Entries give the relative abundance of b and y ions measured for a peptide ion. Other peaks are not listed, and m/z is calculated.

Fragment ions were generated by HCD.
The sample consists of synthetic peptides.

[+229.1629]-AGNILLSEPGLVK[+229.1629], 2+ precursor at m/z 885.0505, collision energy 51
(301.207 290) (b1),
(358.229 340) (b2),
(376.276 210) (y1),
(472.272 1000) (b3),
(475.344 70) (y2),
(585.356 280) (b4),
(588.428 10) (y3),
(645.450 20) (y4),
(698.440 120) (b5),
(742.502 30) (y5),
(811.524 30) (b6)

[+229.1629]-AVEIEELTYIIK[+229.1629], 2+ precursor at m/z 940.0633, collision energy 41
(301.207 780) (b1),
(376.276 670) (y1),
(400.276 460) (b2),
(489.360 420) (y2),
(529.318 1000) (b3),
(602.444 200) (y3),
(642.402 340) (b4),
(765.507 130) (y4),
(771.445 420) (b5),
(866.555 100) (y5),
(900.488 510) (b6),
(979.639 50) (y6),
(1013.572 200) (b7),
(1108.682 30) (y7),
(1114.619 140) (b8),
(1237.724 30) (y8),
(1277.683 20) (b9),
(1350.808 10) (y9),
(1390.767 20) (b10)

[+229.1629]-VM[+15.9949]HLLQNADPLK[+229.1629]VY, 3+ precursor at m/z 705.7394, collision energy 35
(307.170 520) (b3 2+),
(363.712 590) (b4 2+),
(420.254 220) (b5 2+),
(424.776 120) (y5 2+),
(476.274 130) (b2),
(484.283 320) (b6 2+),
(541.305 200) (b7 2+),
(576.823 110) (b8 2+),
(613.333 580) (b3),
(634.337 140) (b9 2+),
(638.407 220) (y3),
(726.417 290) (b4),
(751.492 160) (y4),
(839.501 140) (b5),
(848.544 1000) (y5),
(963.571 270) (y6),
(967.560 70) (b6),
(1034.608 80) (y7),
(1148.651 110) (y8)

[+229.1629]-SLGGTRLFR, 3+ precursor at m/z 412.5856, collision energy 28
(175.119 950) (y1),
(218.139 100) (y3 2+),
(296.190 70) (y4 2+),
(317.202 340) (b1),
(322.187 430) (y2),
(346.714 70) (y5 2+),
(375.224 60) (y6 2+),
(401.243 1000) (b6 2+),
(403.735 80) (y7 2+),
(430.286 250) (b2),
(435.271 470) (y3),
(457.785 230) (b7 2+),
(460.277 130) (y8 2+),
(487.308 250) (b3),
(531.319 440) (b8 2+),
(544.329 250) (b4),
(645.377 60) (b5)

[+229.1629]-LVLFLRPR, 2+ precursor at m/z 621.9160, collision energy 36
(175.119 450) (y1),
(272.172 500) (y2),
(343.254 1000) (b1),
(428.273 40) (y3),
(442.323 630) (b2),
(450.793 50) (y7 2+),
(486.334 520) (b6 2+),
(534.860 60) (b7 2+),
(541.357 90) (y4),
(555.407 490) (b3),
(688.425 210) (y5),
(702.475 490) (b4),
(801.509 420) (y6),
(815.559 300) (b5),
(900.578 560) (y7),
(971.660 220) (b6)

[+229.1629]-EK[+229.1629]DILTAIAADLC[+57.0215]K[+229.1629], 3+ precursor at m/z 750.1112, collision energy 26
(416.252 167) (b3 2+),
(529.337 167) (b5 2+),
(536.306 500) (y2),
(615.379 667) (b7 2+),
(649.390 333) (y3),
(671.921 833) (b8 2+),
(707.440 1000) (b9 2+),
(742.958 500) (b10 2+),
(764.417 333) (y4),
(800.472 667) (b11 2+),
(835.455 500) (y5),
(857.014 333) (b12 2+),
(906.492 333) (y6)